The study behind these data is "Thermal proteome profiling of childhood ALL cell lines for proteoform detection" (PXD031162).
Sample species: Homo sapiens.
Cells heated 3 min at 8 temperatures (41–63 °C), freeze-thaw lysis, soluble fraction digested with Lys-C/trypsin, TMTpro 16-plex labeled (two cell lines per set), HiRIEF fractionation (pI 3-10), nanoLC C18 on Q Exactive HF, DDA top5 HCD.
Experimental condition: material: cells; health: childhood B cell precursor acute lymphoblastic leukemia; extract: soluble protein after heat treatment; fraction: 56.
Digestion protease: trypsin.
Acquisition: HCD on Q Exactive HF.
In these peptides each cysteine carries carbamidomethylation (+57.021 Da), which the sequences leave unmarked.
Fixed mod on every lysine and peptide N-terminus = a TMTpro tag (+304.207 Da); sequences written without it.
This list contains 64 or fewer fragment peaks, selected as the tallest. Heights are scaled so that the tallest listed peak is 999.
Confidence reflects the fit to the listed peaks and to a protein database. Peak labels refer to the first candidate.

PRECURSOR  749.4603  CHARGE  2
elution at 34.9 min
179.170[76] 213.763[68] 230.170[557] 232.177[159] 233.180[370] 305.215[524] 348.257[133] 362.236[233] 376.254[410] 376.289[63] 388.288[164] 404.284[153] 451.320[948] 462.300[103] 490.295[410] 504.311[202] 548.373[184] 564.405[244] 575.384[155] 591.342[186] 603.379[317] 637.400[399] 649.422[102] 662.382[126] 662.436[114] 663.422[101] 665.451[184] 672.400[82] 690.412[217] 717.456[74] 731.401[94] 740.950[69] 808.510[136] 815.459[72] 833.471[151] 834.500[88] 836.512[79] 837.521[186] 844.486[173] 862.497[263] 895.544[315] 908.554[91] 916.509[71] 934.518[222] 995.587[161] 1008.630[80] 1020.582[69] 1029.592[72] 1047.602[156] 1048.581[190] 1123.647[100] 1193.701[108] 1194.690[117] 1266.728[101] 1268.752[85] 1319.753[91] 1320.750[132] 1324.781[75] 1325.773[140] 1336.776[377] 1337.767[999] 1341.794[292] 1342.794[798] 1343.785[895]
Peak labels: 305.215: intact tag, 362.236: b1, 451.320: y1, 462.300: a2, 490.295: b2, 564.405: y2, 575.384: a3, 603.379: b3, 665.451: y3, 672.400: b4-H2O, 690.412: b4, 740.950: precursor-NH3++, 808.510: y4, 815.459: b5-H2O, 833.471: b5, 895.544: y5, 916.509: b6-H2O, 934.518: b6, 1008.630: y6, 1029.592: b7-H2O, 1047.602: b7
Leading candidate: GQISE[Methyl]TLK [0.90]
Precursor mass error: +0.1 ppm
Explained intensity: 34%
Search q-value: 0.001
Taxon: Homo sapiens
Precursor neutral mass: 1496.906 Da
Order not fixed by the main ion series: none